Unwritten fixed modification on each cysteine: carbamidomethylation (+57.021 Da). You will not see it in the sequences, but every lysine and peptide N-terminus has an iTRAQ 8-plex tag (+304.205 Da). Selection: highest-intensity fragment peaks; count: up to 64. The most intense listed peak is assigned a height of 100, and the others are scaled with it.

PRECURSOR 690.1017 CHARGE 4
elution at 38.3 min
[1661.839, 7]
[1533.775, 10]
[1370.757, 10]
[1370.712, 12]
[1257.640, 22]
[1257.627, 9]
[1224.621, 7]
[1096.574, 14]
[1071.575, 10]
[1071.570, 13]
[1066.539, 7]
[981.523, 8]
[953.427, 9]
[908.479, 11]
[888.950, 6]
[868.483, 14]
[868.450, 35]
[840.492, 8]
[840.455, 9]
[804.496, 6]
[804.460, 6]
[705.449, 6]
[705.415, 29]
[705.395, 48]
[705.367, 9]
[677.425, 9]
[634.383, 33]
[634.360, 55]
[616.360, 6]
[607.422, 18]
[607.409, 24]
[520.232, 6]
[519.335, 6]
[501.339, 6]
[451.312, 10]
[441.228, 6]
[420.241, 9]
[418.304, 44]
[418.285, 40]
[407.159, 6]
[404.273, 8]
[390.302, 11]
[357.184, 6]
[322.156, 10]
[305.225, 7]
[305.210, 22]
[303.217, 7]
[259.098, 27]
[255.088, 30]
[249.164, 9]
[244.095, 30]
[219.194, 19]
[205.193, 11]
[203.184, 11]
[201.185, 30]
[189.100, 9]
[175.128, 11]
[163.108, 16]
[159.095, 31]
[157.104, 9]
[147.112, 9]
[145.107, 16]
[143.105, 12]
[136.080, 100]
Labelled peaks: y2 +KR (607.422) | y6 (1071.575) | y7 +W (1257.640) | y8 +L (1370.757) | y9 +Y (1533.775) | y10 +Q (1661.839) | y11^2 +D (888.950) | b1 +I (418.304) | b2 +T (519.335) | b3 +D (634.360) | b4 +A (705.415) | b5 +Y (868.483) | b7 +LD (1096.574) | b8 +Q (1224.621) | b2-H2O (501.339) | b3-H2O (616.360) | a1 (390.302) | intact tag (305.210)
Top hit: ITDAYLDQYLWYEGDKR (prob. 0.99)
Chemical formula: C113[13C]14H189N29[15N]2O37; Share of listed intensity explained: 28%; Bonds covered: 12 of 16; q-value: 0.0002; Source protein: MPN domain-containing protein (Ahy_A07g037399, A0A445CIN5); Residues: 934-950; Order taken from the database: Y12-D15, K16-R17

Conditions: Organism of origin: Arachis hypogaea. Conditions of this sample: run type: fraction series; material: shell; extract: high-pH reversed-phase peptide fraction; itraq channels: mixed treatment conditions. Digestion was done with trypsin. The experiment used TripleTOF 5600 as its mass spectrometer.